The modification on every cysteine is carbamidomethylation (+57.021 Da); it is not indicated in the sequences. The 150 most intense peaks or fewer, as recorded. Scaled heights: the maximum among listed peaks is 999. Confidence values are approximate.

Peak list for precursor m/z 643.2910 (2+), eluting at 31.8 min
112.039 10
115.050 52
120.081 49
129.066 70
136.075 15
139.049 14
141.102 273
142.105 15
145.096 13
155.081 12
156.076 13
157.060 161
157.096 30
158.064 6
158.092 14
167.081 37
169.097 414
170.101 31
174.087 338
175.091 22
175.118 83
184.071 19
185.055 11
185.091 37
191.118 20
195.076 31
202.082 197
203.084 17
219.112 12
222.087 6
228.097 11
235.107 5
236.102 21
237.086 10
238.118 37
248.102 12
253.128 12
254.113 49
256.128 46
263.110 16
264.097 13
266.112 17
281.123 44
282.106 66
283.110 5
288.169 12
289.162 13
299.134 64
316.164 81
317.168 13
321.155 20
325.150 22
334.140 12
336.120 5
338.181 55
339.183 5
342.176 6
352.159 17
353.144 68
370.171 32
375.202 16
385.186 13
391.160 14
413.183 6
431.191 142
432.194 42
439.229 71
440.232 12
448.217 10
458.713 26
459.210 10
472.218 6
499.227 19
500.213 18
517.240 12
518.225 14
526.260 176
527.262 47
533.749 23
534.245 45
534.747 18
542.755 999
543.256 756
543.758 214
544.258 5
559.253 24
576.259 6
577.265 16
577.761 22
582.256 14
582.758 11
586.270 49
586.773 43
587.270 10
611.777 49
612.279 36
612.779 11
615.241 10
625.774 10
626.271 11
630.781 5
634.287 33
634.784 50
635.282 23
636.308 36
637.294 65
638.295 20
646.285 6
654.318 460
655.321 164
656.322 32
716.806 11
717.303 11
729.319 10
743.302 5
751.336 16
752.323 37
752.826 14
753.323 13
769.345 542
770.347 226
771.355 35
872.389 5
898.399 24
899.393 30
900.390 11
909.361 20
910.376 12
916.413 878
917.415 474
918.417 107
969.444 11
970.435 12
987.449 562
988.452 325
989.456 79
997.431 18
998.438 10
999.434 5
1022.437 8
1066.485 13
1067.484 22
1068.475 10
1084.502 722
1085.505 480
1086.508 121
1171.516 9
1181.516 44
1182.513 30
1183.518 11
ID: NSPAFDQSTYR
How sure: 99%
PTMs: none; Theoretical neutral mass: 1284.5735 Da; Mass error: -4.7 ppm; Intensity explained: 91%; Bonds covered: 10 of 10; Source protein: Protocadherin alpha-C2 (PCDHAC2, Q9Y5I4); Protein positions: 253-263; Species: Homo sapiens; Order not shown by the fragments: none
Ions assigned: 120.08 is imm F, 136.08 is imm Y, 141.10 is int(PA-28), 142.11 is int(PA-28) M+1, 157.10 is int(SP-28), 158.09 is y_1-17, 167.08 is int(SP-18), 169.10 is int(PA), 170.10 is int(PA) M+1, 174.09 is a_2, 175.09 is a_2 M+1, 175.12 is y_1, 184.07 is b_2-18, 185.06 is b_2-17, 185.09 is int(SP), 191.12 is int(AF-28), 202.08 is b_2, 203.08 is b_2 M+1, 219.11 is int(AF), 238.12 is int(SPA-18), 256.13 is int(SPA), 281.12 is b_3-18, 282.11 is b_3-17, 283.11 is b_3-17 M+1, 299.13 is b_3, 316.16 is int(PAF), 317.17 is int(PAF) M+1, 321.16 is y_2-17, 334.14 is int(AFD), 338.18 is y_2, 339.18 is y_2 M+1, 342.18 is a_4, 352.16 is b_4-18, 353.14 is b_4-17, 370.17 is b_4, 391.16 is int(FDQ), 431.19 is int(PAFD), 432.19 is int(PAFD) M+1, 439.23 is y_3, 440.23 is y_3 M+1, 458.71 is y_7(2+), 499.23 is b_5-18, 500.21 is b_5-17, 517.24 is b_5, 526.26 is y_4, 527.26 is y_4 M+1, 533.75 is y_9-18(2+), 534.25 is y_9-17(2+), 534.75 is y_9-17(2+) M+1, 542.76 is y_9(2+), 543.26 is y_9(2+) M+1, 543.76 is y_9(2+) M+2, 544.26 is y_9(2+) M+3, 559.25 is int(PAFDQ), 577.27 is y_10-18(2+), 577.76 is y_10-17(2+), 586.27 is y_10(2+), 586.77 is y_10(2+) M+1, 587.27 is y_10(2+) M+2, 615.24 is b_6-17, 634.29 is precursor-18(2+), 634.78 is precursor-17(2+), 635.28 is precursor-17(2+) M+1, 636.31 is y_5-18, 637.29 is y_5-17, 638.30 is y_5-17 M+1, 646.29 is int(PAFDQS), 654.32 is y_5, 655.32 is y_5 M+1, 656.32 is y_5 M+2, 743.30 is b_7-17, 751.34 is y_6-18, 752.32 is y_6-17, 753.32 is y_6-17 M+1, 769.35 is y_6, 770.35 is y_6 M+1, 771.36 is y_6 M+2, 898.40 is y_7-18, 899.39 is y_7-17, 900.39 is y_7-17 M+1, 916.41 is y_7, 917.42 is y_7 M+1, 918.42 is y_7 M+2, 969.44 is y_8-18, 987.45 is y_8, 988.45 is y_8 M+1, 989.46 is y_8 M+2, 1066.49 is y_9-18, 1067.48 is y_9-17, 1084.50 is y_9, 1085.51 is y_9 M+1, 1086.51 is y_9 M+2

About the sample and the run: The sample under study is from Homo sapiens. Fragmented by HCD.